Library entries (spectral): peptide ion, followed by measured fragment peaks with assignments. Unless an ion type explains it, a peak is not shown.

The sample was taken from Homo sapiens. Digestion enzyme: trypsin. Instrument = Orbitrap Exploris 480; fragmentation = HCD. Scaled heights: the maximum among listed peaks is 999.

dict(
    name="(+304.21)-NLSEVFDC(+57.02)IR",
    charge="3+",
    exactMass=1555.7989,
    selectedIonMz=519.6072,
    ms2=[(112.0869, 90, "imm R-NH3"), (120.0808, 999, "imm F"), (158.0923, 265, "y1-NH3"), (175.1189, 970, "y1"), (288.2029, 82, "y2"), (305.2144, 226, "cleaved tag"), (419.2574, 825, "b1"), (423.1334, 110, "int(FDC(+57.02))"), (448.2335, 393, "y3"), (504.3466, 123, "a2"), (532.3414, 335, "b2"), (563.2610, 326, "y4"), (601.3632, 223, "b3-H2O"), (619.3732, 186, "b3"), (710.3288, 524, "y5"), (720.4208, 116, "a4"), (748.4143, 346, "b4"), (809.3975, 175, "y6")]
)
Est. probability: 99%

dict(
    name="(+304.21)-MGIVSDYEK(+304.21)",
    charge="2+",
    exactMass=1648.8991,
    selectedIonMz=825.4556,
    ms2=[(136.0756, 96, "imm Y"), (305.2142, 700, "cleaved tag"), (408.2596, 362, "a1"), (436.2545, 744, "b1"), (451.3196, 863, "y1"), (493.2761, 908, "b2"), (562.3516, 48, "y2-H2O"), (578.3650, 607, "a3"), (580.3620, 317, "y2"), (606.3601, 999, "b3"), (677.4338, 120, "a4"), (705.4286, 604, "b4"), (743.4257, 635, "y3"), (774.4510, 49, "b5-H2O"), (792.4604, 189, "b5"), (858.4518, 219, "y4"), (907.4872, 794, "b6"), (945.4849, 526, "y5"), (1042.5533, 81, "a7"), (1044.5533, 334, "y6"), (1070.5520, 184, "b7"), (1171.5955, 44, "a8"), (1199.5928, 215, "b8"), (1214.6599, 230, "y8")]
)
Est. probability: 99%

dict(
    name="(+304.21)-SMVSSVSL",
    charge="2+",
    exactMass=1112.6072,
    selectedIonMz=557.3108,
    ms2=[(201.1231, 110, "y2-H2O"), (219.1337, 492, "y2"), (305.2142, 267, "cleaved tag"), (392.2462, 286, "b1"), (495.2916, 81, "a2"), (505.2740, 68, "b2-H2O"), (523.2866, 999, "b2"), (594.3598, 87, "a3"), (622.3547, 373, "b3"), (691.3763, 282, "b4-H2O"), (709.3795, 259, "b4"), (768.4233, 123, "a5"), (778.4053, 527, "b5-H2O"), (796.4178, 270, "b5")]
)
Est. probability: 98%

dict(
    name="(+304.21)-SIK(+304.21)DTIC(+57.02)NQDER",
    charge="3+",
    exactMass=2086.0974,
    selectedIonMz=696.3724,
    ms2=[(112.0870, 65, "imm R-NH3"), (158.0923, 57, "y1-NH3"), (175.1189, 445, "y1"), (275.0812, 30, "int(C(+57.02)N)"), (286.1510, 52, "y2-H2O"), (287.1351, 57, "y2-NH3"), (304.1615, 999, "y2"), (305.2144, 140, "cleaved tag"), (392.2463, 136, "b1"), (419.1885, 30, "y3"), (505.3303, 53, "b2"), (526.8334, 141, "b4++"), (547.2469, 33, "y4"), (577.3570, 103, "b5++"), (633.9001, 60, "b6++"), (644.2628, 47, "y5-NH3"), (661.2900, 55, "y5"), (821.3204, 94, "y6"), (934.4045, 62, "y7"), (1035.4523, 407, "y8"), (1150.4799, 88, "y9")]
)
Est. probability: 99%

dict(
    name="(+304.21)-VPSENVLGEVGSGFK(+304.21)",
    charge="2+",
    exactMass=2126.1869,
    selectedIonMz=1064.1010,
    ms2=[(157.0970, 16, "int(VG)"), (185.0920, 25, "int(PS)"), (244.0927, 17, "int(EN)"), (296.1241, 25, "int(PSE-H2O)"), (305.2143, 395, "cleaved tag"), (314.1344, 40, "int(PSE)"), (376.2877, 547, "a1"), (404.2825, 999, "b1"), (428.1773, 108, "int(PSEN)"), (451.3197, 202, "y1"), (527.2456, 138, "int(PSENV)"), (588.3672, 27, "b3"), (598.3876, 77, "y2"), (640.3294, 35, "int(PSENVL)"), (655.4097, 134, "y3"), (689.4155, 17, "a4"), (717.4102, 67, "b4"), (742.4431, 95, "y4"), (799.4628, 282, "y5"), (803.4599, 20, "a5"), (831.4527, 136, "b5"), (898.5309, 153, "y6"), (902.5247, 41, "a6"), (930.5250, 100, "b6"), (1027.5764, 42, "y7"), (1043.6106, 44, "b7"), (1084.5961, 186, "y8"), (1100.6273, 23, "b8"), (1197.6798, 116, "y9"), (1229.6709, 55, "b9"), (1296.7489, 20, "y10"), (1328.7410, 17, "b10"), (1410.7906, 23, "y11"), (1705.9008, 17, "y14-H2O"), (1723.9178, 82, "y14")]
)
Est. probability: 99%